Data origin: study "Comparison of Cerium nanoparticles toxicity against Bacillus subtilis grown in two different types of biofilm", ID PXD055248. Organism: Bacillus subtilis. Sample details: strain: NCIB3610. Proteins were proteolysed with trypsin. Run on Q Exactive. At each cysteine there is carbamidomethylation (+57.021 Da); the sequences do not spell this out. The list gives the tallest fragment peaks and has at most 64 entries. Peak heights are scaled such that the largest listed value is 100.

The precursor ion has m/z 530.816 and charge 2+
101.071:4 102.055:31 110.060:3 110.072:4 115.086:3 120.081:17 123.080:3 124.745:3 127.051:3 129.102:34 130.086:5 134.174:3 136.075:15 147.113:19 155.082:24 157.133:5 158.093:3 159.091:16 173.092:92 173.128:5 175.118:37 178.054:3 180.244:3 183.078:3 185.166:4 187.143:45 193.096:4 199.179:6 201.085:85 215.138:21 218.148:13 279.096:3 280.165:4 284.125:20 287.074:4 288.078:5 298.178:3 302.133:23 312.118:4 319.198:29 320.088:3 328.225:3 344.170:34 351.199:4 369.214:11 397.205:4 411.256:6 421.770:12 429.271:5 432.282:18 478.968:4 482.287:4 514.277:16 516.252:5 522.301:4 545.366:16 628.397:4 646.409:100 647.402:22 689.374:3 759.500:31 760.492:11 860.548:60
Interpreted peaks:
147.113  y1+
218.148  y2+
319.198  y3+
432.282  y4+
545.366  y5+
646.409  y6+
759.500  y7+
860.548  y8+
201.085  b2+
302.133  b3+
129.102  y1-H2O+
130.086  y1-NH3+
628.397  y6-H2O+
421.770  y8-H2O++
183.078  b2-H2O+
284.125  b3-H2O+
397.205  b4-H2O+
173.092  a2+
522.301  parent-NH3++
187.143  internal TI-CO
215.138  internal TI
328.225  internal ITL
429.271  internal TITL
102.055  E immonium
Potential peptides:
1. AETITLLTAK (very high)
Modified residues: none; Theoretical neutral mass: 1059.6176 Da; Explained intensity: 68%; Species: Bacillus subtilis